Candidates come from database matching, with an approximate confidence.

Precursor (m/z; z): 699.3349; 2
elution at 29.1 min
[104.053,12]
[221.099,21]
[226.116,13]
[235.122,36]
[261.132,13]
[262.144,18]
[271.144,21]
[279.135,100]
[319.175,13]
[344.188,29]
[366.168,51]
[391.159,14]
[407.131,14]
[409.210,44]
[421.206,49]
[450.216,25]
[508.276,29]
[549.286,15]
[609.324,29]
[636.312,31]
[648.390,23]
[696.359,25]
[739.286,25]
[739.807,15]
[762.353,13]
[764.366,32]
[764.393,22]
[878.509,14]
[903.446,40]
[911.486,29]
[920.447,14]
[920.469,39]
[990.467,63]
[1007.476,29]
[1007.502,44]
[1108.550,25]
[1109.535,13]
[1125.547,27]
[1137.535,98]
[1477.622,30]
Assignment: SAMTSGVQSVMGSR
Est. probability: 90%
Lower-ranked matches: n/a
PTMs: none | Precursor error: +8.1 ppm | Protein's organism: Mus musculus | Observed mass: 1396.655 Da | Order not fixed by the main ion series: S1-M3, G6-Q8, G12-R14
Annotation:
| m/z | ion |
|---|---|
| 104.053 | M immonium |
| 319.175 | y3 |
| 450.216 | y4 |
| 549.286 | y5 |
| 762.353 | b8 |
| 903.446 | y9-NH3 |
| 920.469 | y9 |
| 990.467 | y10-NH3 |
| 1007.502 | y10 |
| 1108.550 | y11 |

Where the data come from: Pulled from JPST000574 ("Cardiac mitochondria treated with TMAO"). Organism: Mus musculus. Cleaved with trypsin. The peptides were measured on TripleTOF 5600.